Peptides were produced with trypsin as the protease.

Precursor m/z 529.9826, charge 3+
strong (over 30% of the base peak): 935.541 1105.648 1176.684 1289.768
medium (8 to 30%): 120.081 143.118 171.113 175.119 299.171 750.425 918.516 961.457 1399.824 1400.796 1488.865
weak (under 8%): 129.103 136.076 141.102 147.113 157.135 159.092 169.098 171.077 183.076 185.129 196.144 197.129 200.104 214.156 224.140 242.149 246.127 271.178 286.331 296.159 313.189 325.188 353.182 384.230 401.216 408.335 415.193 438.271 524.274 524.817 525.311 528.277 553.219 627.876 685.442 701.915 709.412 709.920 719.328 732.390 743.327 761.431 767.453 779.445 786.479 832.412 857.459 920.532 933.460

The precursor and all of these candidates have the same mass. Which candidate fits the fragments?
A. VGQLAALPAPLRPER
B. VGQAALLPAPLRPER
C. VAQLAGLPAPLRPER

Option C.

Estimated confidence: 99%
Ions assigned:
mz,ion
141.102,int. PA-CO
143.118,a2+
157.135,int. LA-CO
169.098,int. PA
171.113,b2+
175.119,y1+
185.129,int. LA
200.104,int. AQ
214.156,int. QL-CO
242.149,int. QL
271.178,a3+
299.171,b3+
313.189,int. AQL
384.230,y6++
401.216,y3+
524.817,y9++
709.412,y13++
709.920,y13++ iso1
750.425,y6-NH3+
767.453,y6+
918.516,y8-NH3+
935.541,y8+
1105.648,y10+
1176.684,y11+
1289.768,y12+
1399.824,y13-H2O+
1400.796,y13-NH3+
1488.865,y14+